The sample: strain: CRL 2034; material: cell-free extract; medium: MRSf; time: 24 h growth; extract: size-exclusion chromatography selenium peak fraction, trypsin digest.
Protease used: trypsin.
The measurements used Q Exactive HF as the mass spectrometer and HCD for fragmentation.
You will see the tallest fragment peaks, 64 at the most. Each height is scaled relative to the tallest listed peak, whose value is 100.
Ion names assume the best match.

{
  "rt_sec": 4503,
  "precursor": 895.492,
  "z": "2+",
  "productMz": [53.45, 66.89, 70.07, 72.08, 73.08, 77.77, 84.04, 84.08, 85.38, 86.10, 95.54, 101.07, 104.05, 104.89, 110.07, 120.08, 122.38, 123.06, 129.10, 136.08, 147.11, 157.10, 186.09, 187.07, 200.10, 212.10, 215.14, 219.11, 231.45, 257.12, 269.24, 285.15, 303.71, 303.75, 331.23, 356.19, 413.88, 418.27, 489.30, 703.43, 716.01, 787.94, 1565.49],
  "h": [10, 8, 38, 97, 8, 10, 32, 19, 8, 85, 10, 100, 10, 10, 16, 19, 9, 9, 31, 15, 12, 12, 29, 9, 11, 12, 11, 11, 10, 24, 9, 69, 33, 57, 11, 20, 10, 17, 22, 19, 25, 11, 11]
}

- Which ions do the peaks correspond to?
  {"147.11": "y1+ +K", "331.23": "y3+ +AL", "418.27": "y4+ +S", "489.30": "y5+ +A", "703.43": "y7+ +TI", "157.10": "b2+ +VG", "285.15": "b3+ +Q", "356.19": "b4+ +A", "129.10": "a2+", "186.09": "int. GQ", "200.10": "int. QA", "215.14": "int. TI", "219.11": "int. AF", "257.12": "int. GQA", "72.08": "imm. V", "84.04": "imm. Q-NH3", "84.08": "imm. K-NH3", "86.10": "imm. L/I", "101.07": "imm. Q", "120.08": "imm. F"}

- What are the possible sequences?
  VGQAFDLDLQTIASALK, probability 0.99

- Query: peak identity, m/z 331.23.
  m/z 331.23 is due to y3+, that is, the last 3 residues (ALK), charge 1+.

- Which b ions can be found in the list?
  b2, b3 and b4.

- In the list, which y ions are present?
  y1, y3, y4, y5 and y7.

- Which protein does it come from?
  UDP-N-acetylmuramoyl-tripeptide--D-alanyl-D-alanine ligase (murF, A0ABN9YU68), residues 280 to 296.